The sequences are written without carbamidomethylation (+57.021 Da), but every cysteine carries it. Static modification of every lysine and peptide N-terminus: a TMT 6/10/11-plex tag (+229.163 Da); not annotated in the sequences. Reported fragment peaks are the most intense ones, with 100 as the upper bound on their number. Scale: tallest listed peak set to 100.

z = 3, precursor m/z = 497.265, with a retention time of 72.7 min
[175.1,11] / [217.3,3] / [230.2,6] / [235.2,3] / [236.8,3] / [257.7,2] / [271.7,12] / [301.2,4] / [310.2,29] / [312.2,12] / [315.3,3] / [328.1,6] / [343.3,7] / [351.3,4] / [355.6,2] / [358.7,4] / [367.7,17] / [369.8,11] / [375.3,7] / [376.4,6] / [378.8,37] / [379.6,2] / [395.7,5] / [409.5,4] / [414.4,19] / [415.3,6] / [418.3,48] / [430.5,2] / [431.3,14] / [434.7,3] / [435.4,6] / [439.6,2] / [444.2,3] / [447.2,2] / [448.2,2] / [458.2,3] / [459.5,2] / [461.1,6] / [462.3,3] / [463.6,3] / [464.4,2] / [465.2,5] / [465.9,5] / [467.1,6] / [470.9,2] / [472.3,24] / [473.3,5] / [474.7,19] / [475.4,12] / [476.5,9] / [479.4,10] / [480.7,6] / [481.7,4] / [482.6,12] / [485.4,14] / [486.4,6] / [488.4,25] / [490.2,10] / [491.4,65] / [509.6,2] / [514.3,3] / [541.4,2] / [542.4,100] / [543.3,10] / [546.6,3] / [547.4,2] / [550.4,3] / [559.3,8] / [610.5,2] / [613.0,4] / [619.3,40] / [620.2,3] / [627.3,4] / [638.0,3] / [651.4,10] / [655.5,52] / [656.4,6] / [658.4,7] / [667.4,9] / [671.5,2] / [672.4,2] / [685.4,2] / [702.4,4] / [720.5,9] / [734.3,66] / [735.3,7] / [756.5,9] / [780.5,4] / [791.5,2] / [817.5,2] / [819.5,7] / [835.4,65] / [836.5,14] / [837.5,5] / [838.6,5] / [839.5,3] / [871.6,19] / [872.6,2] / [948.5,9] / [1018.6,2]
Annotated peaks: 175.1 [y1], 312.2 [y2], 472.3 [y3], 619.3 [y4], 310.2 [y4^2+], 734.3 [y5], 367.7 [y5^2+], 835.4 [y6], 418.3 [y6^2+], 948.5 [y7], 474.7 [y7^2+], 301.2 [b1], 414.4 [b2], 542.4 [b3], 271.7 [b3^2+], 655.5 [b4], 756.5 [b5], 378.8 [b5^2+], 871.6 [b6], 1018.6 [b7], 658.4 [b9^2+], 369.8 [b5-18^2+], 491.4 [parent-18^3+], 415.3 [b2 M+1], 473.3 [y3 M+1], 543.3 [b3 M+1], 620.2 [y4 M+1], 656.4 [b4 M+1], 735.3 [y5 M+1], 836.5 [y6 M+1], 872.6 [b6 M+1]
Best match: ALQITDFCHR
Est. probability: 99%
Competing matches: none in contention
PTMs: only the fixed ones; Molecular formula: C62[13C]4H105N18[15N]O18S; Share of listed intensity explained: 68%; Bond coverage: 9 of 9; Protein: Intermembrane lipid transfer protein VPS13D (VPS13D, Q5THJ4); Observed mass: 1488.773 Da; Residues whose order the peaks leave open: none

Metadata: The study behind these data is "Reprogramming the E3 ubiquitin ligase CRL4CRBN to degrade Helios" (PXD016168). The specimen is from Homo sapiens. Experimental condition: run type: fraction series; strain: Jurkat; material: cells; health: T-cell acute lymphoblastic leukemia cell line; time: 4 hours; tmt channels: vehicle (DMSO) x3, ALV1 1 µM, ALV2 1 µM; fraction: 21. Protease used: trypsin. MS instrument: Orbitrap Fusion Lumos | fragmentation: CID. Fragment m/z values are accurate only to about 0.5.